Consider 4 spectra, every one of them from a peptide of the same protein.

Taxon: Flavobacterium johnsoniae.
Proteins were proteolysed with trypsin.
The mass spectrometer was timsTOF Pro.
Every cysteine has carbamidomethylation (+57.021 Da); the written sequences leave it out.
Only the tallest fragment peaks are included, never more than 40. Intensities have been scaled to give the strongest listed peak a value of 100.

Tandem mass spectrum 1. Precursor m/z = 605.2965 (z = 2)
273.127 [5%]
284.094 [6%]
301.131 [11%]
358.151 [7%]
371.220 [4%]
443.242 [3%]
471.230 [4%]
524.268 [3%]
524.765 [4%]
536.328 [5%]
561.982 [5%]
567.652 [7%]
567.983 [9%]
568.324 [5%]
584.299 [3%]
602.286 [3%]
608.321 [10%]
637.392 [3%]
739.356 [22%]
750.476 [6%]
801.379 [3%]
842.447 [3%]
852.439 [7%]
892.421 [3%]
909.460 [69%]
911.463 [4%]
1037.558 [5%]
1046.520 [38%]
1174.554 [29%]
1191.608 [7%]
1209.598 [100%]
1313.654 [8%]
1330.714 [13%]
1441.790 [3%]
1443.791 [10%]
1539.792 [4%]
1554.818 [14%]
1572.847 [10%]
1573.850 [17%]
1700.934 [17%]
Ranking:
1. YHGLMQAFSR (confidence 0.99)
Peak annotations: 301.13 b2, 358.15 b3, 443.24 a4, 471.23 b4, 602.29 b5, 608.32 y5, 739.36 y6, 801.38 b7, 852.44 y7, 892.42 y8-NH3, 909.46 y8, 1046.52 y9

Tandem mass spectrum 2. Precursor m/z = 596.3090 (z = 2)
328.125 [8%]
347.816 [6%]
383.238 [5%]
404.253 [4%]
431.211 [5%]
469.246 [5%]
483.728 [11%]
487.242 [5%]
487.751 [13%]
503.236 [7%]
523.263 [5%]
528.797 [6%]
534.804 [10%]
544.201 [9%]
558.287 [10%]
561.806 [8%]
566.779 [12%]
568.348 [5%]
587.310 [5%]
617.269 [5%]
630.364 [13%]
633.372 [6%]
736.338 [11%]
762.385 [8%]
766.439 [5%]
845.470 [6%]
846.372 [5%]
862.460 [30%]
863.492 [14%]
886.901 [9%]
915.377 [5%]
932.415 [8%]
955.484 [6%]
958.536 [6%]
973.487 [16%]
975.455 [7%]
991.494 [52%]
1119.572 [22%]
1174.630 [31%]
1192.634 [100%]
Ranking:
1. SIETEIDEKK (confidence 0.99)
Peak annotations: 404.25 y3, 431.21 b4, 487.24 y8-H2O^2+, 523.26 b9^2+, 587.31 parent-H2O^2+, 862.46 y7, 973.49 y8-H2O, 991.49 y8

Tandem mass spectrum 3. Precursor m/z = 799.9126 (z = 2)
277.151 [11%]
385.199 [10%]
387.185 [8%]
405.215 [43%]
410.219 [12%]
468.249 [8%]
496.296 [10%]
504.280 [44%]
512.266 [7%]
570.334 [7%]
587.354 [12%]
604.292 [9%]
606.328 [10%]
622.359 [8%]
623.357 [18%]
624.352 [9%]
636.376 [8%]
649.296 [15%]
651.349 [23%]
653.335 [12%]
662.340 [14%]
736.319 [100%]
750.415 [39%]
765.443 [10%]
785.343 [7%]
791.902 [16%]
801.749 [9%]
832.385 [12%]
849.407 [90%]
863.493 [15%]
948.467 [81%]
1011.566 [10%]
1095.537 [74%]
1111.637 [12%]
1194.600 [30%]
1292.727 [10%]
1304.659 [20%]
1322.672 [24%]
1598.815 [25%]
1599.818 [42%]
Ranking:
1. YLQVFVISNGTDSR (confidence 0.99)
Peak annotations: 277.15 b2, 405.22 b3, 504.28 b4, 623.36 a5, 649.30 y6, 651.35 b5, 653.34 y12-NH3^2+, 736.32 y7, 750.42 b6, 832.39 y8-NH3, 849.41 y8, 863.49 b7, 948.47 y9, 1095.54 y10, 1194.60 y11, 1304.66 y12-H2O, 1322.67 y12, 1598.82 parent, 1599.82 parent isotope

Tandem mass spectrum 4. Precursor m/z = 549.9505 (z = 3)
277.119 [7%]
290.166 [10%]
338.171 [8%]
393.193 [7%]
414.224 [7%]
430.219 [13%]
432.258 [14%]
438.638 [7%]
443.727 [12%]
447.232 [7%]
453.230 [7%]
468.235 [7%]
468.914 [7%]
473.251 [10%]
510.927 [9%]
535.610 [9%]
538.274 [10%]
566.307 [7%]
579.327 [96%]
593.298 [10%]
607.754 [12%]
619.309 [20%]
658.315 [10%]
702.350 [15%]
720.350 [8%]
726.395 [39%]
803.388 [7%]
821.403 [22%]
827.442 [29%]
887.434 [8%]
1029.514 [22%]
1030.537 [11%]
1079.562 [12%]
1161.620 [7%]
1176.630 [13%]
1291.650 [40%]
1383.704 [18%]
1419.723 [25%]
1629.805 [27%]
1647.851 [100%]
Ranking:
1. DLKDFTTTFFEKR (confidence 0.99)
Peak annotations: 277.12 internal FE, 290.17 y4^2+, 414.22 y6^2+, 432.26 y3, 579.33 y4, 619.31 b5, 702.35 b6-H2O, 720.35 b6, 726.40 y5, 803.39 b7-H2O, 821.40 b7, 827.44 y6, 1419.72 y11

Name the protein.
Type I restriction enzyme endonuclease subunit (Fjoh_4396, A5FBL4).

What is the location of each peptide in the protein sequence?
YLQVFVISNGTDSR (202-215), DLKDFTTTFFEKR (244-256), SIETEIDEKK (494-503), YHGLMQAFSR (679-688).

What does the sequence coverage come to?
A total of 47 of 1038 residues (5%).